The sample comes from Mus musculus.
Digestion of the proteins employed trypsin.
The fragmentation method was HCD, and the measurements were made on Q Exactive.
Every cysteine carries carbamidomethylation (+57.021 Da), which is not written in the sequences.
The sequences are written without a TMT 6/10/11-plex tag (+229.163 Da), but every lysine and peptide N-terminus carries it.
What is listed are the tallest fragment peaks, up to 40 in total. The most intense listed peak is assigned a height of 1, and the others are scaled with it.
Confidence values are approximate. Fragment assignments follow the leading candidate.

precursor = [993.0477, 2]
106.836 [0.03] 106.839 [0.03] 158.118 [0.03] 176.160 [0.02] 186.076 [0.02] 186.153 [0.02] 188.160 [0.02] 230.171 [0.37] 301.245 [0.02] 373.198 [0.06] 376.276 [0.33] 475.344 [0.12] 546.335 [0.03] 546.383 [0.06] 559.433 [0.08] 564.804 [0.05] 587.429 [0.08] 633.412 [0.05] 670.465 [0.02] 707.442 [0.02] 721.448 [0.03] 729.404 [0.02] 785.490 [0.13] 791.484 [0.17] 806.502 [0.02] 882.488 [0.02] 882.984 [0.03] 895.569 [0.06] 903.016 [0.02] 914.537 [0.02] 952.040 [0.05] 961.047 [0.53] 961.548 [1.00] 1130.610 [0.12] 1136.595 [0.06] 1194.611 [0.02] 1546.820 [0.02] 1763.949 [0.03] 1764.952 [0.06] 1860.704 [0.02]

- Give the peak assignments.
  230.171 intact tag
376.276 y(1)
475.344 y(2)
546.383 y(3)
559.433 a(1)
587.429 b(1)
633.412 y(4)
670.465 b(2)-CH4SO
785.490 b(3)-CH4SO
791.484 y(6)
914.537 b(4)-CH4SO
961.047 precursor-CH4SO++
961.548 precursor-CH4SO++ isotope
1130.610 b(6)-CH4SO
1136.595 y(9)
1194.611 b(6)

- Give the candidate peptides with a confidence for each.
  KM(+15.99)DETDASSAVK (confidence 0.99)

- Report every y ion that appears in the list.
  y1, y2, y3, y4, y6 and y9.

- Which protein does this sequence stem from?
  TAR DNA-binding protein 43 (Tardbp, Q921F2), residues 84 to 95.